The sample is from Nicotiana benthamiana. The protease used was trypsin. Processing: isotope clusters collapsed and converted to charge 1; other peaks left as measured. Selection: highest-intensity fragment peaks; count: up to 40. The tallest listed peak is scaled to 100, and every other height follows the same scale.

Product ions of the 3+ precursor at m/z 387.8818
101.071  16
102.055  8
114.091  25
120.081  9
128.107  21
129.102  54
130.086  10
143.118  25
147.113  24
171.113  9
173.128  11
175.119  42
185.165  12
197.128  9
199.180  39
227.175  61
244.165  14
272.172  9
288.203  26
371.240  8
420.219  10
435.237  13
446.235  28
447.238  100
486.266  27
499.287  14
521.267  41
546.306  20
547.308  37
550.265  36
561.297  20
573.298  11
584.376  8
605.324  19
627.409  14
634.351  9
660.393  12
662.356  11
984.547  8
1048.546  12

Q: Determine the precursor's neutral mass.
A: The m/z less the proton mass (1.00728), all multiplied by 3, is 1160.624 Da.

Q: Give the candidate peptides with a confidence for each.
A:
  LKQEIDM(+15.99)IR | near certain, 99%

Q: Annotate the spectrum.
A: 175.119 y1, 288.203 y2, 435.237 y3, 550.265 y4, 1048.546 y8, 499.287 b4, 371.240 y3-CH4SO, 486.266 y4-CH4SO, 984.547 y8-CH4SO, 101.071 immonium Q, 102.055 immonium E

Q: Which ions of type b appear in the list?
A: b4.

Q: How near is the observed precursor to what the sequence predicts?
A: The error is +1.1 ppm relative to the theoretical m/z of 387.8814.

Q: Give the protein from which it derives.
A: Nuclear matrix constituent protein 1-like protein (LOC104226108, A0A1U7WNQ2, Nicotiana sylvestris), residues 499 to 507; number of other genes with the same peptide: 2.

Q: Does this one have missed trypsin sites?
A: 1 (after K2).